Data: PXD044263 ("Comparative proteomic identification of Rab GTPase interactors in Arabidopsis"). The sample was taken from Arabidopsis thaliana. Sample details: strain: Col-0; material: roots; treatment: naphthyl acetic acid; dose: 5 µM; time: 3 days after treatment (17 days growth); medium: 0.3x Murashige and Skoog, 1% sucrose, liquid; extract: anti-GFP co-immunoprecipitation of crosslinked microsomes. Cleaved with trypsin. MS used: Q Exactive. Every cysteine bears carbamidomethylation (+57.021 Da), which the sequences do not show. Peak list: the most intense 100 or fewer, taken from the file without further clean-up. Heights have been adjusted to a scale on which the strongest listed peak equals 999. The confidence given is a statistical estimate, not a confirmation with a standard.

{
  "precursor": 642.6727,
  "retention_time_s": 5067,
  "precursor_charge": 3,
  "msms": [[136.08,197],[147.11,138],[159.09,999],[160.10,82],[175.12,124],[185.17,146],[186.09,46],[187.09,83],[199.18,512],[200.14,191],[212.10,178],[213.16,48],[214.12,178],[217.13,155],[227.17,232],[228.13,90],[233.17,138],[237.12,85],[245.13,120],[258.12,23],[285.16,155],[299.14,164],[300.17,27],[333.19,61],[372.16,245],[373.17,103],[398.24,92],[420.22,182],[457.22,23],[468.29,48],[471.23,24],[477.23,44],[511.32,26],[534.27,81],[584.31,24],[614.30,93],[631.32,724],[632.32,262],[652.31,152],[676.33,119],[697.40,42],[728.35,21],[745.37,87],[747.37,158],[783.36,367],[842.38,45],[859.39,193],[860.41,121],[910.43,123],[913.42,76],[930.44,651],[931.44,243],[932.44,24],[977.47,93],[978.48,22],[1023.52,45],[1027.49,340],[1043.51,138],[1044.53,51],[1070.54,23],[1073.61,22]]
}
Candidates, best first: {"ILVNAWWLANNPNSWK": "almost certain"}
Modifications: none
Monoisotopic mass: 1924.9948 Da
Cleavages seen: 12 of 15
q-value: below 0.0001
Fragment matches: y1 +K (147.11), y2 +W (333.19), y3 +S (420.22), y4 +N (534.27), y5 +P (631.32), y6 +N (745.37), y7 +N (859.39), y8 +A (930.44), y9 +L (1043.51), b2 +IL (227.17), b5 +VNA (511.32), b6 +W (697.40), y5-NH3 (614.30), y6-NH3 (728.35), y7-NH3 (842.38), y8-NH3 (913.42), y8-NH3²⁺ (457.22), a2 (199.18), internal-LV-CO (185.17), internal-NA (186.09), internal-NP (212.10), internal-LV (213.16), internal-VN (214.12), internal-AW (258.12), internal-VNA (285.16), internal-PNS (299.14), internal-WL (300.17), internal-NAW (372.16), internal-LVNA (398.24), internal-VNAW (471.23), W immonium (159.09), W immonium isotope (160.10), internal-NAW isotope (373.17), y5 isotope (632.32), y8 isotope (931.44), y9 isotope (1044.53)